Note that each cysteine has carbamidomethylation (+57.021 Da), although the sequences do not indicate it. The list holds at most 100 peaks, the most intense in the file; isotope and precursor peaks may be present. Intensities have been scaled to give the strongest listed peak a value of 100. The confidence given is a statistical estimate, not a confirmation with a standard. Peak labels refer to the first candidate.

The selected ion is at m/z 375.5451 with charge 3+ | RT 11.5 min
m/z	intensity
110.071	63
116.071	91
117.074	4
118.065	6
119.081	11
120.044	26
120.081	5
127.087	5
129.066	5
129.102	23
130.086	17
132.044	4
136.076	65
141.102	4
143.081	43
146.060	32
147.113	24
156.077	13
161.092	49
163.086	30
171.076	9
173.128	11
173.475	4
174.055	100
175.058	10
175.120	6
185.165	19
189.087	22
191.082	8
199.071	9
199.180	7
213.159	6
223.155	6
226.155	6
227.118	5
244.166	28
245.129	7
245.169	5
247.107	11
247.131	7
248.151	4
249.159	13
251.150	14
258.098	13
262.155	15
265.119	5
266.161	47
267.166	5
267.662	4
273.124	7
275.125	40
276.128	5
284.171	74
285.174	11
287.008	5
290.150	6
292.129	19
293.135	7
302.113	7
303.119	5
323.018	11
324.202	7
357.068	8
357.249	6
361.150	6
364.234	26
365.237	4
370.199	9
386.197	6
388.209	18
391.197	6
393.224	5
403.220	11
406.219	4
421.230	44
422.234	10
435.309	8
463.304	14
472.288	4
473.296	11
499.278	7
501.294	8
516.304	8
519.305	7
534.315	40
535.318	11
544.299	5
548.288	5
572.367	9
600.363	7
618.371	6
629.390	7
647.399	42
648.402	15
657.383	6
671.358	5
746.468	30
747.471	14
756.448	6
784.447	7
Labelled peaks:
| m/z | ion |
|---|---|
| 147.113 | y1 +K |
| 284.171 | y2 +H |
| 421.230 | y3 +H |
| 534.315 | y4 +L |
| 267.662 | y4^2+ |
| 647.399 | y5 +I |
| 324.202 | y5^2+ |
| 746.468 | y6 +V |
| 189.087 | b2 +ST |
| 129.102 | y1-H2O |
| 130.086 | y1-NH3 |
| 266.161 | y2-H2O |
| 403.220 | y3-H2O |
| 516.304 | y4-H2O |
| 171.076 | b2-H2O |
| 361.150 | b3-H2O |
| 161.092 | a2 |
| 364.234 | int. ILH |
| 388.209 | int. LHH |
| 391.197 | int. TW[Trp->Kynurenin]V |
| 463.304 | int. VILH |
| 501.294 | int. ILHH |
| 110.071 | imm H |
| 267.166 | y2-H2O isotope |
| 285.174 | y2 isotope |
| 365.237 | int. ILH isotope |
| 422.234 | y3 isotope |
| 535.318 | y4 isotope |
| 648.402 | y5 isotope |
| 747.471 | y6 isotope |
Possible peptides:
#1 STW[Trp->Kynurenin]VILHHK	90%
PTMs: oxidation to kynurenine on W3
Theoretical neutral mass: 1123.6138 Da
Cleavages seen: 7 of 8
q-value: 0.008
Organism: Mus musculus
Measured neutral mass: 1123.613 Da

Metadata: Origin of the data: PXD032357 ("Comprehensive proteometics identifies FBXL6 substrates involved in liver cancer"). This sample is of Mus musculus origin. The study asks how FBXL6 overexpression in hepatocytes drives hepatocellular carcinoma by profiling ubiquitinated proteins. Liver tissues were compared: normal liver, tumour-adjacent tissue and HCC tumours from Fbxl6 LSL;Alb-Cre and Alb-Cre mice, with two replicates per tissue group. The sample: material: liver tissue; health: tumour-adjacent tissue. Digest: trypsin. How were the spectra acquired? On Orbitrap Fusion, using HCD.